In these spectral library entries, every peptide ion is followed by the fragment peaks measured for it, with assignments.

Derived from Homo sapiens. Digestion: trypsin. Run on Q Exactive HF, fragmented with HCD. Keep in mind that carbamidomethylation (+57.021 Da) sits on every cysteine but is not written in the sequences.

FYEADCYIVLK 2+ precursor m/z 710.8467
101.071;20
102.055;8 [imm(E)]
104.053;22
110.072;5
120.081;81 [imm(F)]
129.102;19 [y1-H2O]
130.086;9 [y1-NH3]
133.061;11
136.076;87 [imm(Y)]
143.082;6
147.113;25 [y1]
157.134;6
161.092;7
175.087;26
175.119;6
182.081;8
185.128;6
187.071;5 [int(AD)]
187.108;6
189.069;7
189.087;7
199.181;8
200.139;12
201.123;7
215.139;6
227.175;13
228.135;9
229.118;8
242.149;6
244.093;8
260.197;9 [y2]
265.119;6 [int(YE-CO)]
283.144;100 [a2]
284.196;9
293.114;6 [int(YE)]
302.153;34
304.151;6
310.176;28
311.140;26 [b2]
357.176;9
359.265;11 [y3]
387.242;9
388.246;11
392.215;6
415.239;13
416.240;18
425.202;10
501.332;9
536.240;7
554.245;14
592.333;8
653.315;11
664.867;6
668.427;6
766.404;7
866.448;6
878.443;5
881.425;15
910.468;8 [y7]
934.523;6
981.507;14 [y8]
992.462;8
1009.484;8
1110.550;18 [y9]
How sure: 99%

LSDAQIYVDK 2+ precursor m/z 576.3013
101.071;32 [imm(Q)]
110.072;39
120.081;21
125.108;12
127.087;18
129.102;53 [y1-H2O]
130.086;23 [y1-NH3]
136.076;35 [imm(Y)]
141.102;31
143.118;22
147.113;53 [y1]
155.117;20
156.076;14
157.133;10
159.076;11 [int(DA-CO)]
169.097;54
171.113;23
173.128;100 [a2]
175.089;17
175.118;21
183.112;16 [b2-H2O]
187.072;10 [int(DA)]
187.107;19
200.103;16 [int(AQ)]
201.123;68 [b2]
203.066;9 [int(SD)]
215.138;23
226.118;12
230.112;17
233.165;9
242.150;10 [int(QI)]
243.133;9
244.129;9 [y2-H2O]
262.140;51 [y2]
263.139;10 [int(YV)]
274.187;27
277.154;11 [int(IY)]
282.181;15
297.154;10
298.139;24 [b3-H2O]
315.130;22 [int(DAQ)]
316.150;24 [b3]
327.700;9
355.069;29
361.207;31 [y3]
402.162;15 [int(SDAQ)]
428.214;21 [int(DAQI)]
472.287;22
515.243;16 [b5]
524.271;64 [y4]
525.282;13
591.274;11
637.355;35 [y5]
650.319;11
672.404;20
678.312;9
748.386;13 [y6-NH3]
762.433;10
765.412;16 [y6]
836.452;30 [y7]
842.514;12
951.476;54 [y8]
984.474;9
1038.510;64 [y9]
How sure: 99%

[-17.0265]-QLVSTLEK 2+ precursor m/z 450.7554
102.055;14 [imm(E)]
110.071;45
120.081;100
129.102;33 [y1-H2O]
130.086;27 [y1-NH3]
133.043;13
136.075;37
147.113;47 [y1]
156.076;27
157.133;7
158.092;15
159.113;11
166.086;32
167.092;13
175.119;87
177.102;8
185.129;13
185.165;73
187.108;18
187.145;11
191.118;8
197.128;45 [a2]
199.180;29
201.123;15
213.159;72
215.138;11
223.107;9
225.123;13 [b2]
227.175;7
231.060;7
231.113;19
233.165;8
237.123;48
249.124;12
249.159;20
253.129;12
258.144;17 [y2-H2O]
259.109;8
260.198;8
276.156;16 [y2]
277.154;14
284.161;12
284.197;11
285.200;16
296.196;11 [a3]
322.187;12
324.191;11 [b3]
338.183;8
389.241;14 [y3]
409.218;30
416.229;10
434.241;13
439.740;7
448.747;11
479.271;14
490.287;24 [y4]
508.286;11
524.268;11
559.324;10
562.800;7
577.318;90 [y5]
623.316;18
672.399;13
676.383;20 [y6]
How sure: 99%